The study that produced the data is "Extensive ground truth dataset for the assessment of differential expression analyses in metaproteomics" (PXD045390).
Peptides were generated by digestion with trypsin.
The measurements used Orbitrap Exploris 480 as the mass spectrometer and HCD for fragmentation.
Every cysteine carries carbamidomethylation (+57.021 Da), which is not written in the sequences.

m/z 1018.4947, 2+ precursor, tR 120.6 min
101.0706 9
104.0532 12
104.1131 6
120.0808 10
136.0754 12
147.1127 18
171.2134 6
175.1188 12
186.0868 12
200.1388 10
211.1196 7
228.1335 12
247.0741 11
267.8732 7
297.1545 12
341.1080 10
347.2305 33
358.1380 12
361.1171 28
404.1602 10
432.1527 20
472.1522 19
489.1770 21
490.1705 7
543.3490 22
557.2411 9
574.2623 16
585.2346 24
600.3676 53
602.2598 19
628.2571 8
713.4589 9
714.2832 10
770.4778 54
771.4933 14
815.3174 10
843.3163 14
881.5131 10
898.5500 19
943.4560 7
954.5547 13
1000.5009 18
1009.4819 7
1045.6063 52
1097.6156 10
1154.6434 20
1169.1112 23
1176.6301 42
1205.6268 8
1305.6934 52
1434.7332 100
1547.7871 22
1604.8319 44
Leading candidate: MDNAGIEEMFQGLGPVTVK
Reliability: high, 99%
Error: -0.3 ppm
Stretches of unproven order: M1-D2, P15-V16, T17-V18
Fragment assignments:
101.0706 9 imm Q
104.0532 12 imm M
104.1131 6 none
120.0808 10 imm F
136.0754 12 none
147.1127 18 y1
171.2134 6 none
175.1188 12 none
186.0868 12 internal NA
200.1388 10 none
211.1196 7 none
228.1335 12 internal GLG
247.0741 11 b2
267.8732 7 none
297.1545 12 none
341.1080 10 none
347.2305 33 y3
358.1380 12 internal DNAG
361.1171 28 b3
404.1602 10 a4
432.1527 20 b4
472.1522 19 b5-NH3
489.1770 21 b5
490.1705 7 none
543.3490 22 y5
557.2411 9 none
574.2623 16 a6
585.2346 24 b6-NH3
600.3676 53 y6
602.2598 19 b6
628.2571 8 none
713.4589 9 y7
714.2832 10 b7-NH3
770.4778 54 y8
771.4933 14 none
815.3174 10 none
843.3163 14 b8-NH3
881.5131 10 y9-NH3
898.5500 19 y9
943.4560 7 none
954.5547 13 none
1000.5009 18 none
1009.4819 7 parent-H2O++
1045.6063 52 y10
1097.6156 10 none
1154.6434 20 none
1169.1112 23 none
1176.6301 42 y11
1205.6268 8 none
1305.6934 52 y12
1434.7332 100 y13
1547.7871 22 y14
1604.8319 44 y15